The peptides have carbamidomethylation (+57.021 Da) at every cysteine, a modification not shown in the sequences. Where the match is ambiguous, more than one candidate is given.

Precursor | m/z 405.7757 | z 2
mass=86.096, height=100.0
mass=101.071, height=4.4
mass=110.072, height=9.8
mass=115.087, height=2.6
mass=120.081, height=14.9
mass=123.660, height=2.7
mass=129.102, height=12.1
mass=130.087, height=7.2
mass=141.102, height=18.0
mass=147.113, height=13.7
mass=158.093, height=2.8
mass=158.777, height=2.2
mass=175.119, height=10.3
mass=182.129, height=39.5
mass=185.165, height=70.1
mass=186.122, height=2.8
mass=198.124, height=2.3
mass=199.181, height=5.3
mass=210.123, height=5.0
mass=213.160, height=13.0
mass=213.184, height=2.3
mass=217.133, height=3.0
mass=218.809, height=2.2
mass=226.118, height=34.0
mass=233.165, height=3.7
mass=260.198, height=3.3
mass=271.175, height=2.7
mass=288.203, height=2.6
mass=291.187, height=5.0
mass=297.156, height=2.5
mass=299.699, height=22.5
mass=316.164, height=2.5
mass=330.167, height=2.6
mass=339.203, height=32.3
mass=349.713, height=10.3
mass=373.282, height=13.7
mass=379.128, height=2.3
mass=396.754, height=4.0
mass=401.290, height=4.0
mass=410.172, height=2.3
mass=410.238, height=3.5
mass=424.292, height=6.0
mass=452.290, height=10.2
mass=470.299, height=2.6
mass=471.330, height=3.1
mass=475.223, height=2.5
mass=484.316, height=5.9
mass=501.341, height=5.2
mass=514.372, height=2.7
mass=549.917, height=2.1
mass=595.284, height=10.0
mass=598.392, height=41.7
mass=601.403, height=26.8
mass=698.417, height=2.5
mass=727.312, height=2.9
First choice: LVPQLLK, 98%
Modifications: none
Explained intensity: 64%
Bond coverage: 5 of 6
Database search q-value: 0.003
Order not fixed by the main ion series: L1-V2
Labelled peaks: 86.096 = imm. L/I, 101.071 = imm. Q, 129.102 = y1-H2O, 130.087 = y1-NH3, 147.113 = y1, 185.165 = a2, 198.124 = int(PQ-CO), 213.160 = b2, 226.118 = int(PQ), 260.198 = y2, 291.187 = y5-NH3 2+, 299.699 = y5 2+, 339.203 = int(PQL), 373.282 = y3, 452.290 = int(PQLL), 484.316 = y4-NH3, 501.341 = y4, 598.392 = y5

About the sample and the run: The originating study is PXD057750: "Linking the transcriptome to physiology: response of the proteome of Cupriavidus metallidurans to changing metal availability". Source species: Cupriavidus metallidurans CH34. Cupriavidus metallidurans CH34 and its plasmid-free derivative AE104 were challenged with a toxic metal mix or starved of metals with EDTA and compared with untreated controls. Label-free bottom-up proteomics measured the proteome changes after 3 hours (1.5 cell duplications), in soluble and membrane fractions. Conditions of this sample: medium: Tris-buffered mineral salt medium with sodium gluconate. For digestion, trypsin was used. Instrument: Orbitrap Exploris 480; fragmentation: HCD.